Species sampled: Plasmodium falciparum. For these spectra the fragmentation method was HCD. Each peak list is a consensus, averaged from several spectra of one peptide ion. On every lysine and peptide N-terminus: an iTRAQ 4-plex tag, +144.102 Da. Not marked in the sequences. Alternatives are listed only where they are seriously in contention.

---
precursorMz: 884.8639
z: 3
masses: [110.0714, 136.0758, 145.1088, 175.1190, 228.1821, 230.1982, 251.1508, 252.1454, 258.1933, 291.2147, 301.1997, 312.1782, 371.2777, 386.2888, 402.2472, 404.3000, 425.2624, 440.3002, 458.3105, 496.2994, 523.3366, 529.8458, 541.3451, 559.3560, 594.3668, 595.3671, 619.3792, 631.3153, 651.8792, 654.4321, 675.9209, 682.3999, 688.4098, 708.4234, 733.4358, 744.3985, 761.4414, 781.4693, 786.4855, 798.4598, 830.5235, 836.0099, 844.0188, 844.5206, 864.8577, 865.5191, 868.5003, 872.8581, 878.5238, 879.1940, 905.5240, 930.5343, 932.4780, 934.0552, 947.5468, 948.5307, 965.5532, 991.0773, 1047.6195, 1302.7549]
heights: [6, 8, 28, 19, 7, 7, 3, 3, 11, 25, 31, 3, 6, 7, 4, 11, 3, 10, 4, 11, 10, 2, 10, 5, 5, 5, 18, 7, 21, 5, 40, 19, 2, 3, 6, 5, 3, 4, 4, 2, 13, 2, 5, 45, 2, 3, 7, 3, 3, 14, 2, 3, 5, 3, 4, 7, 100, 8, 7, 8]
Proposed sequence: ILSTLNKEDLKPSVSVALHR
Match probability: 99%
Mods: only the fixed ones
Elemental formula: C110[13C]9H206N31[15N]3O33
Calculated monoisotopic mass: 2651.5700 Da
Share of listed intensity explained: 77%
Peak identities:
y1: 175.1190
y2: 312.1782
y3: 425.2624
y4: 496.2994
y5: 595.3671
y6: 682.3999
y7: 781.4693
y8: 868.5003
y9: 965.5532
y10^2: 619.3792
y11^2: 675.9209
y12^2: 733.4358
y14^2: 934.0552
y15^2: 991.0773
y16^2: 1047.6195
y18^3: 761.4414
b1: 258.1933
b2: 371.2777
b3: 458.3105
b4: 559.3560
b6: 786.4855
b7^2: 529.8458
b8^2: 594.3668
b9: 1302.7549
b9^2: 651.8792
b10^2: 708.4234
b11^2: 844.5206
y9-H2O: 947.5468
y9-NH3: 948.5307
b3-H2O: 440.3002
b4-H2O: 541.3451
b5-H2O: 654.4321
b11-NH3^2: 836.0099
a1: 230.1982
parent-NH3^3: 879.1940
LH internal: 251.1508
LK internal: 386.2888
KE internal: 402.2472
NKED internal: 631.3153
imm. H: 110.0714
whole tag: 145.1088